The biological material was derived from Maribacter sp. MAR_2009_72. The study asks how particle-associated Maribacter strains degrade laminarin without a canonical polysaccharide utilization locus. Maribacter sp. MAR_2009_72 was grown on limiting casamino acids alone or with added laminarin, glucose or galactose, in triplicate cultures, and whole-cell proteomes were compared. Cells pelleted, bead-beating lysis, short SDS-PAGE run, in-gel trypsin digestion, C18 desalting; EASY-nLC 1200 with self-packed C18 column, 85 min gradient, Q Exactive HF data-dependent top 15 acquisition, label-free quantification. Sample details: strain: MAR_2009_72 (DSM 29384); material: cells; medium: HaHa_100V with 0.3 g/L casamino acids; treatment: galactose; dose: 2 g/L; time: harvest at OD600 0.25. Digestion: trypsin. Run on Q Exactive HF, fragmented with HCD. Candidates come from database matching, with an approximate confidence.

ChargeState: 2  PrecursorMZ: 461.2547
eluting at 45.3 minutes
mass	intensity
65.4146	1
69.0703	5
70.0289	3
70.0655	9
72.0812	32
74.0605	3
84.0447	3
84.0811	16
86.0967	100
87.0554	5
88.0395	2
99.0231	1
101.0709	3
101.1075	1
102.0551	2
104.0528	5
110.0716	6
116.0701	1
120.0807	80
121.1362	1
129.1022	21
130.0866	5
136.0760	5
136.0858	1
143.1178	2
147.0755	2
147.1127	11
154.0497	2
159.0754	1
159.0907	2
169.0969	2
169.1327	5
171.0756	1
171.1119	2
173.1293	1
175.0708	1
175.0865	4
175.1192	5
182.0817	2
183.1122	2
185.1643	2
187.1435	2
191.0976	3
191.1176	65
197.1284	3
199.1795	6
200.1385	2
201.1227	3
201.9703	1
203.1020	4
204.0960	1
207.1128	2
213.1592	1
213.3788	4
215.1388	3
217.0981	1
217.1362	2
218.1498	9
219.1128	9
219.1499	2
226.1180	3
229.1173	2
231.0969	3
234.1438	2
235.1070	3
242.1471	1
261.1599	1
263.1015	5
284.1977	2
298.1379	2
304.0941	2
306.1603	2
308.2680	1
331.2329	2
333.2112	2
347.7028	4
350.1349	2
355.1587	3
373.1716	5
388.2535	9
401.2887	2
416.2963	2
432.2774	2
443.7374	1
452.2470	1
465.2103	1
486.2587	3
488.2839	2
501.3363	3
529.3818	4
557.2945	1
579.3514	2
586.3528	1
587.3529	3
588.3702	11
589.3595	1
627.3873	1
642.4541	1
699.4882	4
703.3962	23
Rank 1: AFDSLGLAK
Conf.: secure, 99%
PTMs: none
Chemical formula: C42H68N10O13
Precursor mass error: -2.0 ppm
Explained intensity: 65%
Ions assigned:
84.0811	immonium K-17
86.0967	immonium L/I
88.0395	immonium D
101.1075	immonium K
120.0807	immonium F
129.1022	y1-18
130.0866	y1-17
143.1178	internal LG-28
147.1127	y1
171.1119	internal LG
191.1176	a2
200.1385	y2-18
201.1227	y2-17
218.1498	y2
219.1128	b2
235.1070	internal FD-28
242.1471	internal GLA
263.1015	internal FD
284.1977	internal LGL
331.2329	y3
350.1349	internal FDS
373.1716	internal DSLG
388.2535	y4
452.2470	parent-18^2+
501.3363	y5
588.3702	y6
703.3962	y7